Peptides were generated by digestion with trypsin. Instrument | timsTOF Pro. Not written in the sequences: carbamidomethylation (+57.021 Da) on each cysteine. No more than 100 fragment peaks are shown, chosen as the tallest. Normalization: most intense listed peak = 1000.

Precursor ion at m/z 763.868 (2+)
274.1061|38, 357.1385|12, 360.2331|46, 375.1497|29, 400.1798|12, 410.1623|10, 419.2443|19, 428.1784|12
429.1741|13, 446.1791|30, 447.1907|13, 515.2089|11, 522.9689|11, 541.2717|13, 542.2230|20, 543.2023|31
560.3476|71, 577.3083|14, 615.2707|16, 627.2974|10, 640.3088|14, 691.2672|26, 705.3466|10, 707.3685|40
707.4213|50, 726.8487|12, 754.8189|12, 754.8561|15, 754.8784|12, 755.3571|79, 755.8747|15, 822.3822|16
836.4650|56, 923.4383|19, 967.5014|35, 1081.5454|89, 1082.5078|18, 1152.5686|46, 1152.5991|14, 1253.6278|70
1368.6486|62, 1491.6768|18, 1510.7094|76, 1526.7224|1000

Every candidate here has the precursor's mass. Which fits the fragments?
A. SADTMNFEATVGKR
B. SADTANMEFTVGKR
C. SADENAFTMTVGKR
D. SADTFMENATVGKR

B (SADTANMEFTVGKR). Matched b and y ions by option: 7 for A, 13 for B, 5 for C and 7 for D.

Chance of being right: 99%
Labelled peaks: 360.23 = y3 | 560.35 = y5 | 707.42 = y6 | 836.47 = y7 | 967.50 = y8 | 1081.55 = y9 | 541.27 = y9++ | 1152.57 = y10 | 1253.63 = y11 | 1368.65 = y12 | 274.11 = b3 | 375.15 = b4 | 691.27 = b7 | 357.14 = b4-H2O | 428.18 = b5-H2O | 542.22 = b6-H2O | 543.20 = b6-NH3 | 754.86 = p-H2O++ | 755.36 = p-NH3++ | 1526.72 = p